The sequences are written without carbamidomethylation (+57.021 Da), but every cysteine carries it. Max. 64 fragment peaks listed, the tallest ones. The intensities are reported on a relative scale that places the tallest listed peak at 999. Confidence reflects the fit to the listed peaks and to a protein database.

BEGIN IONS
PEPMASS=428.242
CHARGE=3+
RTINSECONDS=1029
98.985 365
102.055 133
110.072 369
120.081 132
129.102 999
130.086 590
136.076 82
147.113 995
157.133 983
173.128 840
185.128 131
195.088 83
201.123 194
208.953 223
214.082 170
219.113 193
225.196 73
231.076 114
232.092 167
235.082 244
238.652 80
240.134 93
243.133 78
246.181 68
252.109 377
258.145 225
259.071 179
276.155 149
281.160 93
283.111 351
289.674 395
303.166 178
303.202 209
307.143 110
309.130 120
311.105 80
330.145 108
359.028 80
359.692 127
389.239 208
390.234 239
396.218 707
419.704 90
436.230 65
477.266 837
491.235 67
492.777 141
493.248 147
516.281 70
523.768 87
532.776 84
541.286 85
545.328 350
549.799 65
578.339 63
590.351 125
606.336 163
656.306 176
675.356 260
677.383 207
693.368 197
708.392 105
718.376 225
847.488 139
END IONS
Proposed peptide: AINHGLSISSGVK
Reliability: secure
Modifications: none
Formula: C55H95N17O18
Bonds covered: 11 of 12
Source protein: Probable cytosol aminopeptidase (pepA, B6EMT2)
Residues: 173-185
Species: Aliivibrio salmonicida
Peak identities: 110.072 immonium H, 129.102 y1-H2O, 130.086 y1-NH3, 147.113 y1, 157.133 a2, 173.128 LS-CO internal, 185.128 b2, 195.088 HG internal, 201.123 LS internal, 214.082 SSG-H2O internal, 232.092 SSG internal, 240.134 GLS-H2O internal, 246.181 y2, 252.109 NH internal, 258.145 GLS internal, 281.160 b3-H2O, 303.202 y3, 309.130 NHG internal, 390.234 y4, 436.230 b4, 477.266 y5, 492.777 y10++, 493.248 b5, 541.286 y11-NH3++, 549.799 y11++, 578.339 a6, 590.351 y6, 606.336 b6, 675.356 b7-H2O, 677.383 y7, 693.368 b7, 847.488 y9

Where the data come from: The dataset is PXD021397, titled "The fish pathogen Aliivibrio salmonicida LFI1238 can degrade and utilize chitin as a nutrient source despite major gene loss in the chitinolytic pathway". Taxonomy: Aliivibrio salmonicida LFI1238. Experimental condition: strain: LFI1238; medium: minimal medium with 1% beta-chitin as sole carbon source; time: mid-exponential phase. The proteins underwent trypsin digestion. Fragmentation was carried out by HCD, with Q Exactive as the instrument.